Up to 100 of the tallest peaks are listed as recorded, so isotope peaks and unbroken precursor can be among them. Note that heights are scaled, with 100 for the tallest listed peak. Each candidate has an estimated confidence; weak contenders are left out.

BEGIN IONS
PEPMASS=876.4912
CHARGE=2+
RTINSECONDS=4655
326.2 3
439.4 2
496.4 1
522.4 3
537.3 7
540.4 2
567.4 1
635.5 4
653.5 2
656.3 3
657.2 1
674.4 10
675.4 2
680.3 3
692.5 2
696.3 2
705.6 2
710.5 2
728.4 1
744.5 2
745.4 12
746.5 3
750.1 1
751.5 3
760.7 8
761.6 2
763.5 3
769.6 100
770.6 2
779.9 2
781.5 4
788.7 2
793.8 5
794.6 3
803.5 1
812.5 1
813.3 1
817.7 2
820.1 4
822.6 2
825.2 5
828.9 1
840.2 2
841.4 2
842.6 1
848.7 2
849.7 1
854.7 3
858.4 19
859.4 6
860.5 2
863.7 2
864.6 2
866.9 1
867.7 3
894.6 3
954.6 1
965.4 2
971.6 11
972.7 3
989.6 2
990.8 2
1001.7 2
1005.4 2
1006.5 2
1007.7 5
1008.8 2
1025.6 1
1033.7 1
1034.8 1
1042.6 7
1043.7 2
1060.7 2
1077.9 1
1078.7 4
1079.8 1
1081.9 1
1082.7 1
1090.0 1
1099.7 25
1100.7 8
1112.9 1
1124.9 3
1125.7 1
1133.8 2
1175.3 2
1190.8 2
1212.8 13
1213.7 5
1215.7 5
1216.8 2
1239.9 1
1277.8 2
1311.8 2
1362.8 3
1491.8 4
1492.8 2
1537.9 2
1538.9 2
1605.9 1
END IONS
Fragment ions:
m/z 537.3: y4
m/z 674.4: y5 +H
m/z 745.4: y6 +A
m/z 858.4: y7 +L
m/z 971.6: y8 +L
m/z 1042.6: y9 +A
m/z 1099.7: y10 +G
m/z 1212.8: y11 +L
m/z 1311.8: y12 +V
m/z 1537.9: y14 +PE
m/z 769.6: y14²⁺
m/z 820.1: y15²⁺ +T
m/z 653.5: b6
m/z 781.5: b8 +GA
m/z 894.6: b9 +L
m/z 1007.7: b10 +L
m/z 1078.7: b11 +A
m/z 1215.7: b12 +H
m/z 1362.8: b13 +F
m/z 1491.8: b14 +E
m/z 522.4: b5-H2O
m/z 635.5: b6-H2O
m/z 763.5: b8-H2O
m/z 989.6: b10-H2O
m/z 1060.7: b11-H2O
m/z 867.7: precursor-H2O²⁺
m/z 675.4: y5+i
m/z 746.5: y6+i
m/z 859.4: y7+i
m/z 972.7: y8+i
m/z 990.8: b10-H2O+i
m/z 1008.8: b10+i
m/z 1043.7: y9+i
m/z 1079.8: b11+i
m/z 1100.7: y10+i
m/z 1213.7: y11+i
m/z 1216.8: b12+i
m/z 1492.8: b14+i
m/z 1538.9: y14+i
Call: LTPEVLGALLAHFENK
Confidence: 99%
Monoisotopic mass: 1750.9618 Da | Precursor mass error: +3.5 ppm | Share of listed intensity explained: 72% | Order not fixed by the main ion series: P3-E4, N15-K16

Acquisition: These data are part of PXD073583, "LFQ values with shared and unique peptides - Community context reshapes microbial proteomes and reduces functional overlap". The sample: medium: YCFA medium. Cleaved with trypsin. Acquired with CID fragmentation. MS2 resolution: low (0.5 m/z tolerance).